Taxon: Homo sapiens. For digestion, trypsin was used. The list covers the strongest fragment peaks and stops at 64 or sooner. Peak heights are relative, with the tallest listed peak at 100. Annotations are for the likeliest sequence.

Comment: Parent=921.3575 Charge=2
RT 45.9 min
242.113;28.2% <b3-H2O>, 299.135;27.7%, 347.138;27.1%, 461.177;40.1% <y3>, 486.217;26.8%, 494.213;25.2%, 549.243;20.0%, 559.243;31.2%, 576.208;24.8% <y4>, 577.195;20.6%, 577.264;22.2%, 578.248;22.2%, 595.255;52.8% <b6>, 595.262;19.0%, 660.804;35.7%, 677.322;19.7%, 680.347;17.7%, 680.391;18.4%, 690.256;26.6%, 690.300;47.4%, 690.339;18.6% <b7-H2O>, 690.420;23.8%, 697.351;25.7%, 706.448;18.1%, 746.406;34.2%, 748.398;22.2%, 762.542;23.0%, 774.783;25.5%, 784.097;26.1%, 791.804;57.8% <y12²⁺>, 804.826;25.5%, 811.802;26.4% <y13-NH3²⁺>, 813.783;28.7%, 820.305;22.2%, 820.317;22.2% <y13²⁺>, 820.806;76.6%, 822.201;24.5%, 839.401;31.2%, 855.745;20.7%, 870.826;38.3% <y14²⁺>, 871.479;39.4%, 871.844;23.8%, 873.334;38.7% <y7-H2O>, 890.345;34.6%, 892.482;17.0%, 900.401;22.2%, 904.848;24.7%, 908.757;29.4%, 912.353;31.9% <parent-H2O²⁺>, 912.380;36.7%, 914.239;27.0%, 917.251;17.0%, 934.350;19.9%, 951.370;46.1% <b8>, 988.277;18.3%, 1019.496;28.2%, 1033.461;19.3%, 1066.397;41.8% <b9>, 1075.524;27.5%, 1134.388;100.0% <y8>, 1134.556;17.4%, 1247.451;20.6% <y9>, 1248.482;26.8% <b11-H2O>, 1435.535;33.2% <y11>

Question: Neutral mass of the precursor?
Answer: 1840.700 Da, obtained as 2 × (m/z − 1.00728).

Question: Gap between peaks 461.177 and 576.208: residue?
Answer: Taking the difference yields 115.031, in agreement with aspartate (D), residue mass 115.027.

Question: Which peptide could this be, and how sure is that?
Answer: TTGFGMIY(+79.97)DSLDY(+79.97)AK, fairly high

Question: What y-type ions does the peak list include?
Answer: y3, y4, y8, y9, y11, y12, y13 and y14.

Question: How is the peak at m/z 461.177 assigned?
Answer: The ion at m/z 461.177 is y3, corresponding to the last 3 residues (YAK), charge 1+.